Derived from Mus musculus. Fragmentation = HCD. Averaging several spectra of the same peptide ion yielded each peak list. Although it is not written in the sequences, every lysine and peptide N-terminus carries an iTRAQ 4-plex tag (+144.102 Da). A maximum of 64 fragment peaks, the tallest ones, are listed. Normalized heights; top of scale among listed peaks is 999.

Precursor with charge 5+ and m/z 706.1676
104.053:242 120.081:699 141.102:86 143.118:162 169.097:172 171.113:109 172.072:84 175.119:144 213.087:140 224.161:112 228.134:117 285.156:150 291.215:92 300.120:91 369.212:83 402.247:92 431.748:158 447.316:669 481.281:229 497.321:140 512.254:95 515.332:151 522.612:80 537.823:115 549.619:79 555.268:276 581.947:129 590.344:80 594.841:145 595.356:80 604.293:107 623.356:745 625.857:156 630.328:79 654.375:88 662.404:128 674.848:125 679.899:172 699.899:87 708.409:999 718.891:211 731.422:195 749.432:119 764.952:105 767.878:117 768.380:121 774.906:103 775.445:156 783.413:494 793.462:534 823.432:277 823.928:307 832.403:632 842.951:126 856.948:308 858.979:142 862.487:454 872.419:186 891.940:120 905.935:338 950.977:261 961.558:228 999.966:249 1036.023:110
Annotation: 175.12 = y(1) +R, 447.32 = y(2) +K, 224.16 = y(2)²⁺, 862.49 = y(7), 431.75 = y(7)²⁺, 961.56 = y(8) +V, 481.28 = y(8)²⁺, 537.82 = y(9)²⁺ +L, 594.84 = y(10)²⁺ +N, 623.36 = y(11)²⁺ +G, 679.90 = y(12)²⁺ +L, 708.41 = y(13)²⁺ +G, 764.95 = y(14)²⁺ +L, 793.46 = y(15)²⁺ +G, 858.98 = y(16)²⁺ +M, 674.85 = b(10)²⁺, 767.88 = b(12)²⁺ +GE, 512.25 = b(12)³⁺, 832.40 = b(13)²⁺ +E, 555.27 = b(13)³⁺, 905.94 = b(14)²⁺ +F, 604.29 = b(14)³⁺, 999.97 = b(16)²⁺ +MG, 699.90 = y(13)-NH3²⁺, 590.34 = b(9)-H3PO4²⁺, 630.33 = b(9)-H2O²⁺, 625.86 = b(10)-H3PO4²⁺, 654.38 = b(11)-H3PO4²⁺, 718.89 = b(12)-H3PO4²⁺, 783.41 = b(13)-H3PO4²⁺, 856.95 = b(14)-H3PO4²⁺, 950.98 = b(16)-H3PO4²⁺, 1036.02 = b(18)-H3PO4²⁺, 143.12 = int(GL-CO), 171.11 = int(GL), 172.07 = int(GN), 228.13 = int(NL), 285.16 = int(LGN), 104.05 = immonium M, 120.08 = immonium F, 768.38 = b(12)²⁺ M+1
Matches:
1) EGS(ph)LKGHSLAGEEFMGLGLGNLVSGGVDKR, about even, 55%
2) EGSLKGHS(ph)LAGEEFMGLGLGNLVSGGVDKR, about even, 40%
Source protein: Brefeldin A-inhibited guanine nucleotide-exchange protein 2 (Arfgef2, A2A5R2)